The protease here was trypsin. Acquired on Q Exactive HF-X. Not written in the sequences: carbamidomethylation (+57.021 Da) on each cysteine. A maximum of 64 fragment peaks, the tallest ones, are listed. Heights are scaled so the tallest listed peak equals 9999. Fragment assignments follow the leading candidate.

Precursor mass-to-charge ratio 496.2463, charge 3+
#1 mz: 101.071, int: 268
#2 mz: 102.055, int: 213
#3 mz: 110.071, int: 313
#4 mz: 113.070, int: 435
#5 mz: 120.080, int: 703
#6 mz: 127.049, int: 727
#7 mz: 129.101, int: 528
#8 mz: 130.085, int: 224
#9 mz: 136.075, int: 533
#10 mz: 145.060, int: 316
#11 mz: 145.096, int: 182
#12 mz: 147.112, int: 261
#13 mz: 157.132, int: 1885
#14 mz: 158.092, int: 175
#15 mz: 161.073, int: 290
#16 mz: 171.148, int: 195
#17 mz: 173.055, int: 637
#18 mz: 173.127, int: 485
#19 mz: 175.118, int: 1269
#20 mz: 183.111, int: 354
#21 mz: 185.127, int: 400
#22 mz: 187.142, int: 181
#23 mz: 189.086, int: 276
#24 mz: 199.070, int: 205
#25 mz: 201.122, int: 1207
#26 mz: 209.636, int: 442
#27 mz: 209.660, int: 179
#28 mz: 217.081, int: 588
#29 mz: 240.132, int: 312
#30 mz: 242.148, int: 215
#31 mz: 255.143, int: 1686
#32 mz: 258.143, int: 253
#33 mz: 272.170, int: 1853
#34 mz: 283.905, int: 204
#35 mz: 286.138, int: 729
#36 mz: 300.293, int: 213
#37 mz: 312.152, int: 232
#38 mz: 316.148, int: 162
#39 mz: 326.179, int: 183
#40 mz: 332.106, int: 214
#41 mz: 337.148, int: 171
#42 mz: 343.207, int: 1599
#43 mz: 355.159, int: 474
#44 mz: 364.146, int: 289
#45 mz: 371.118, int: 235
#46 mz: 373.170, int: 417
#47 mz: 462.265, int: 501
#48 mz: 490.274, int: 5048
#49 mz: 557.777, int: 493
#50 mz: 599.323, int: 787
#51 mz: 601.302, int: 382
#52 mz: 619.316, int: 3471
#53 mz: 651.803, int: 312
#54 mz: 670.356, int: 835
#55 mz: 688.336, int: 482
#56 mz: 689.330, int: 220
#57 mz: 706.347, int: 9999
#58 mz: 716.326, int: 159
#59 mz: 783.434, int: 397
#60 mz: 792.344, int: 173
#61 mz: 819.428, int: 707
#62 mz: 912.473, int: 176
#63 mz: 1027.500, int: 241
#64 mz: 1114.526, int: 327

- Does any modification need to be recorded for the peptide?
  No, there is none to report.

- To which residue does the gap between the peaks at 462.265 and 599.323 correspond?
  A residue mass of 137.059, that of histidine (H), matches the observed gap of 137.058.

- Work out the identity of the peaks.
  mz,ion
175.118,y1 +R
462.265,y4 +SSI
599.323,y5 +H
670.356,y6 +A
783.434,y7 +L
912.473,y8 +E
1027.500,y9 +D
1114.526,y10 +S
557.777,y10^2
651.803,y12^2 +GM
185.127,b2 +AL
242.148,b3 +G
158.092,y1-NH3
157.132,a2
102.055,imm. E
110.071,imm. H

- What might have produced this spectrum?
  ALGMSDELAHSSIR, probable